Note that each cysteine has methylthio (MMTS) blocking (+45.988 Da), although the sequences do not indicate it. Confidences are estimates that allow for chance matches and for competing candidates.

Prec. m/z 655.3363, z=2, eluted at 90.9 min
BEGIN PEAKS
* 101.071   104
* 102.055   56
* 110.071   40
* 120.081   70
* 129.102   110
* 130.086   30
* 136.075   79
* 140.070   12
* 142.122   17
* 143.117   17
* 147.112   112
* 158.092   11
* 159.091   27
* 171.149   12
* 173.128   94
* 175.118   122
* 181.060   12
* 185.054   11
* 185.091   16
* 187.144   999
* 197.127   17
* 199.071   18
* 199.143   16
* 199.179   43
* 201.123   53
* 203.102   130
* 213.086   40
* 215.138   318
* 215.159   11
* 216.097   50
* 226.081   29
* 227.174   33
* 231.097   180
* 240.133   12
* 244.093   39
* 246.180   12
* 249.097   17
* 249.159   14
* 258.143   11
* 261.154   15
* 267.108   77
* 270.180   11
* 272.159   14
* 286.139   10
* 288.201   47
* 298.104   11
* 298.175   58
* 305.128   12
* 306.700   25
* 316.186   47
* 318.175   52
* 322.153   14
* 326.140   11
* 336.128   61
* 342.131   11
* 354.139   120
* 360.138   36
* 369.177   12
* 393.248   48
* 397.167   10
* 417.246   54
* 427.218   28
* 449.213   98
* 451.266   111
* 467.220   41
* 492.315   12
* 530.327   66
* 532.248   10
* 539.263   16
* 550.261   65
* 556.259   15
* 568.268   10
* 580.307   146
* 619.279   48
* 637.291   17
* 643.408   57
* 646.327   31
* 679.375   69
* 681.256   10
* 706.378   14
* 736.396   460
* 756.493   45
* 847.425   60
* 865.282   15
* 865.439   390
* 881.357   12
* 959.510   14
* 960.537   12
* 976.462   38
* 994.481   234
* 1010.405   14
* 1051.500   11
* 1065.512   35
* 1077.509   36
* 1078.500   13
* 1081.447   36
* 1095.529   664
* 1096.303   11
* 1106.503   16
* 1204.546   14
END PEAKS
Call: TLTEEGVEYLR (confidence 99%)
Modified residues: none; Molecular formula: C57H92N14O21; Calculated monoisotopic mass: 1308.6561 Da; Precursor error: +1.5 ppm; Matched intensity: 66%; Bond coverage: 9 of 10; Precursor neutral mass: 1308.658 Da; Order not fixed by the main ion series: T1-L2
Peaks accounted for:
m/z 102.055: imm. E
m/z 136.075: imm. Y
m/z 158.092: y1-NH3
m/z 175.118: y1
m/z 187.144: a2
m/z 197.127: b2-H2O
m/z 203.102: int TE-CO
m/z 213.086: int TE-H2O
m/z 215.138: b2
m/z 231.097: int TE
m/z 286.139: int EGV
m/z 288.201: y2
m/z 298.175: b3-H2O
m/z 316.186: b3
m/z 342.131: int TEE-H2O
m/z 360.138: int TEE
m/z 427.218: b4-H2O
m/z 451.266: y3
m/z 539.263: y9-H2O(2+)
m/z 556.259: b5-H2O
m/z 580.307: y4
m/z 646.327: parent-H2O(2+)
m/z 679.375: y5
m/z 736.396: y6
m/z 847.425: y7-H2O
m/z 865.439: y7
m/z 976.462: y8-H2O
m/z 994.481: y8
m/z 1077.509: y9-H2O
m/z 1078.500: y9-NH3
m/z 1095.529: y9

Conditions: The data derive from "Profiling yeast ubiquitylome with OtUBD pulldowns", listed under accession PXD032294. Taxon: Saccharomyces cerevisiae. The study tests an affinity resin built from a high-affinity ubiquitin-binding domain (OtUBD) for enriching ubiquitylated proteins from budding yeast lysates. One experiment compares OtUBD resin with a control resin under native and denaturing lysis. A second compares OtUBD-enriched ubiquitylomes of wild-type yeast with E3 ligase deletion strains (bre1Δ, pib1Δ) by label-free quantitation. Sample details: material: whole cell lysate, affinity pulldown eluate; medium: YPD; time: mid-exponential phase. For digestion, trypsin was used. Mass spectrometer used: Q Exactive.